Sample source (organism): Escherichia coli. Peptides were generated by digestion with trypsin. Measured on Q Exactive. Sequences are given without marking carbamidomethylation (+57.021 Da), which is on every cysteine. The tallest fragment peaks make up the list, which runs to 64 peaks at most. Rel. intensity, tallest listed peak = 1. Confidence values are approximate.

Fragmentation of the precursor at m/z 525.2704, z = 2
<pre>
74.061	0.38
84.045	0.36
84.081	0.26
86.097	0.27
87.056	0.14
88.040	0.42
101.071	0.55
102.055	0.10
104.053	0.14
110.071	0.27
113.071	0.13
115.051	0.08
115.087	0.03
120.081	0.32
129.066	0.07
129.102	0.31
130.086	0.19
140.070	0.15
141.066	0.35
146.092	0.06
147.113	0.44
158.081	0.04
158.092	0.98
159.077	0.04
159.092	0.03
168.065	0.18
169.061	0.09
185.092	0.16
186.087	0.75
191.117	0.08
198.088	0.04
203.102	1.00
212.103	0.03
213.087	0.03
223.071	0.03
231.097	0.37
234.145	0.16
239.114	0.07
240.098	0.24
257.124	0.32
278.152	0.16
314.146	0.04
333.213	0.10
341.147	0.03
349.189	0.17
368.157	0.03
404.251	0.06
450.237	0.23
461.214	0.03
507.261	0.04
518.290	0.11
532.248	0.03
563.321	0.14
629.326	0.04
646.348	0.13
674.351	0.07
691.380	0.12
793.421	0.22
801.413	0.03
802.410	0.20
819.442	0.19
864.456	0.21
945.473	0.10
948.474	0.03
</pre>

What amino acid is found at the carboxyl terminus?
Lysine (K).

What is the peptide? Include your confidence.
1. NAAFQNAVSK 99%

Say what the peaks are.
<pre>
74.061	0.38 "none"
84.045	0.36 "imm. Q-NH3"
84.081	0.26 "imm. K-NH3"
86.097	0.27 "none"
87.056	0.14 "a1"
88.040	0.42 "none"
101.071	0.55 "imm. Q"
102.055	0.10 "none"
104.053	0.14 "none"
110.071	0.27 "none"
113.071	0.13 "none"
115.051	0.08 "none"
115.087	0.03 "none"
120.081	0.32 "imm. F"
129.066	0.07 "none"
129.102	0.31 "y1-H2O"
130.086	0.19 "y1-NH3"
140.070	0.15 "none"
141.066	0.35 "none"
146.092	0.06 "none"
147.113	0.44 "y1"
158.081	0.04 "none"
158.092	0.98 "a2"
159.077	0.04 "none"
159.092	0.03 "none"
168.065	0.18 "none"
169.061	0.09 "b2-NH3"
185.092	0.16 "none"
186.087	0.75 "b2"
191.117	0.08 "none"
198.088	0.04 "none"
203.102	1.00 "none"
212.103	0.03 "none"
213.087	0.03 "none"
223.071	0.03 "none"
231.097	0.37 "none"
234.145	0.16 "y2"
239.114	0.07 "b3-H2O"
240.098	0.24 "b3-NH3"
257.124	0.32 "b3"
278.152	0.16 "none"
314.146	0.04 "QNA internal"
333.213	0.10 "y3"
341.147	0.03 "none"
349.189	0.17 "none"
368.157	0.03 "none"
404.251	0.06 "y4"
450.237	0.23 "none"
461.214	0.03 "AFQN internal"
507.261	0.04 "none"
518.290	0.11 "y5"
532.248	0.03 "b5"
563.321	0.14 "none"
629.326	0.04 "y6-NH3"
646.348	0.13 "y6"
674.351	0.07 "none"
691.380	0.12 "none"
793.421	0.22 "y7"
801.413	0.03 "none"
802.410	0.20 "none"
819.442	0.19 "none"
864.456	0.21 "y8"
945.473	0.10 "none"
948.474	0.03 "none"
</pre>
Further peaks fit a co-eluting peptide: TEQQLTAMK (2+), giving b2 231.097, y2 278.152, y3 349.189, y4 450.237, y5 563.321, y6 691.380, y7 819.442, y8 948.474